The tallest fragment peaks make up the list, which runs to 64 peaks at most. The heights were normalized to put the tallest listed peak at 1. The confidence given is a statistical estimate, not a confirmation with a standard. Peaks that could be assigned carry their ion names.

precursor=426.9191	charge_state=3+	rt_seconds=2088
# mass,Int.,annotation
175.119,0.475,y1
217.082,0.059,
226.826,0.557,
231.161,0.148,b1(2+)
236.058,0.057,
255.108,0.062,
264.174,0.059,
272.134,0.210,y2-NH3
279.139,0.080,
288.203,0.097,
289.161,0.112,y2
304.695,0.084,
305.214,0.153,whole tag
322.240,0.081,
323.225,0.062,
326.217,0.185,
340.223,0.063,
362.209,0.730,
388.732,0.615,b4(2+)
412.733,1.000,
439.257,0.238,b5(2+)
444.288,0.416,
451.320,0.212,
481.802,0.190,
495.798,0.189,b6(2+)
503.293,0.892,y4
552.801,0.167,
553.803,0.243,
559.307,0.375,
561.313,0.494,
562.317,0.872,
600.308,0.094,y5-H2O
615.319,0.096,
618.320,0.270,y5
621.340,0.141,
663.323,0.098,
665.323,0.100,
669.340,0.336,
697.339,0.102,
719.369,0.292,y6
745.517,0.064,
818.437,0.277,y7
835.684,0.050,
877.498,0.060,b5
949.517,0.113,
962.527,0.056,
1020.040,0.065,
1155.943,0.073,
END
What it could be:
* [TMTpro]-RVTDTLNR 0.99
Mods: a TMTpro tag on the N-terminus | Formula: C47[13C]7H96N16[15N]2O17 | Calculated monoisotopic mass: 1277.7376 Da | Precursor mass error: -1.7 ppm | Share of listed intensity explained: 35% | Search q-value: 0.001

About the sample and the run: The digest was prepared with trypsin. Data acquired on Orbitrap Fusion Lumos.